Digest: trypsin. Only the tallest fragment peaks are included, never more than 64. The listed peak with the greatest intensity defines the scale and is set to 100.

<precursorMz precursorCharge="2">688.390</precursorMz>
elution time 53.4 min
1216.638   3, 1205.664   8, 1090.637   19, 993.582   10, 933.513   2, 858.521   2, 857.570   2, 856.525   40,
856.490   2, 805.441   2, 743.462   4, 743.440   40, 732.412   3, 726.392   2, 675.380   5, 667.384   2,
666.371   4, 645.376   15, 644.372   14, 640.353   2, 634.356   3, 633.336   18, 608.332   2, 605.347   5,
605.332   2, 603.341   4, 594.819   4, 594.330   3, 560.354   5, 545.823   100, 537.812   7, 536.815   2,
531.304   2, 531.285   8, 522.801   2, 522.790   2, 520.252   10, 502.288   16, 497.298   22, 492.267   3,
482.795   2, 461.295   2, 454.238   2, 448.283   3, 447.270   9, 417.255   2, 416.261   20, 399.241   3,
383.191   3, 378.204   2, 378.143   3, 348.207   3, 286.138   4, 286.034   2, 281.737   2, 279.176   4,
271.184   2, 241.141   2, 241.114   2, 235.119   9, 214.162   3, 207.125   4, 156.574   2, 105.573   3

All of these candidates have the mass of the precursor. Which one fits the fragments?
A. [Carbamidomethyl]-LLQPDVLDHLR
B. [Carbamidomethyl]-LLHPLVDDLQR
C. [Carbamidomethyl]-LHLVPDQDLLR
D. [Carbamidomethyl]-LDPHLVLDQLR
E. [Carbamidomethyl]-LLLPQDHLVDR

The answer is [Carbamidomethyl]-LDPHLVLDQLR, option D.

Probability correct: 90%
Peak labels: y9^2 at 545.823; y6 at 743.440; y7 at 856.525; y8^2 at 497.298; y3 at 416.261; y9 at 1090.637; b5 at 633.336; y5 at 644.372; b4 at 520.252; y8 at 993.582; int. PH at 235.119; int. PHLV at 447.270; y4 at 531.285; y10 at 1205.664; int. PHLVLD at 675.380; int. PHLVL at 560.354; b2 at 286.138; y10^2 at 603.341; int. PH-28 at 207.125; y10-17^2 at 594.819; b3 at 383.191; y3-17 at 399.241; y10-18^2 at 594.330; b6 at 732.412; y9-18^2 at 536.815